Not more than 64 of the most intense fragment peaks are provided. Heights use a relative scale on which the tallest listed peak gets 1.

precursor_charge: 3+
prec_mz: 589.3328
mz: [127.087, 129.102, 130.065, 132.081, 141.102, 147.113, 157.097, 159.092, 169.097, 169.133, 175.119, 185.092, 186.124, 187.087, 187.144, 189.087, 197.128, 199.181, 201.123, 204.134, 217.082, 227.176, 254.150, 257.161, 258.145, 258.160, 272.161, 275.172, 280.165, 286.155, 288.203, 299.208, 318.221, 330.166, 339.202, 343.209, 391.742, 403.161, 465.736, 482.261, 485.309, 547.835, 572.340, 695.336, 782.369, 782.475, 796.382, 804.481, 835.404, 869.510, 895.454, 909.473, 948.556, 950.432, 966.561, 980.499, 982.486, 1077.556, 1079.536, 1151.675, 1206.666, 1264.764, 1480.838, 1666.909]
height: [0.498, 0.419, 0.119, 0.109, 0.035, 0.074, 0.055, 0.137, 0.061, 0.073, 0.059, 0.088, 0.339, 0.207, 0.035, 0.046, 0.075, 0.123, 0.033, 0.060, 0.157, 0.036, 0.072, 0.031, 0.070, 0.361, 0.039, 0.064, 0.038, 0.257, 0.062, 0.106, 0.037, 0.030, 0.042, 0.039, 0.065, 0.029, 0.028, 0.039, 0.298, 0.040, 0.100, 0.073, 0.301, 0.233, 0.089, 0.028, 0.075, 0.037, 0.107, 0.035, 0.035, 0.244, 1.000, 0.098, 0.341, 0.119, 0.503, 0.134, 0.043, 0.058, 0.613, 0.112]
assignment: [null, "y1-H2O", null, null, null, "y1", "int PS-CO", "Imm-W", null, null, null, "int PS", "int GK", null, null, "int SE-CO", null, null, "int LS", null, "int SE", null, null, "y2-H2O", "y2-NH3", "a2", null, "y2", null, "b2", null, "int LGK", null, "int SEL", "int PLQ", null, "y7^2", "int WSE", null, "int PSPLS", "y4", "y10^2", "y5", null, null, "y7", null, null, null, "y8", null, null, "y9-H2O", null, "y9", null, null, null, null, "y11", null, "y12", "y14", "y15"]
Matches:
1. VWSELGKPSPLSPLQK | very high, 99%
Mods: none; Monoisotopic mass: 1764.9774 Da; Precursor mass error: -0.5 ppm; Intensity explained: 57%; Cleavages seen: 12 of 15; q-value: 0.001; From protein: Putative Surface associated S-layer protein (NCAV_0187, A0A2K5AP30); Taxon: Candidatus Nitrosocaldus

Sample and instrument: Sample species: Candidatus Nitrosocaldus cavascurensis. Sample conditions: material: cell membrane fraction; medium: freshwater medium with 1 mM ammonium chloride and 1 mM pyruvate; setting: bioreactor batch culture at 68 °C, pH 7.0; extract: n-dodecyl-beta-D-maltoside solubilized membrane proteins, blue-native PAGE gel bands. Digestion of the proteins employed trypsin. These spectra were measured on Q Exactive HF. Processing: isotope clusters collapsed and converted to charge 1; other peaks left as measured.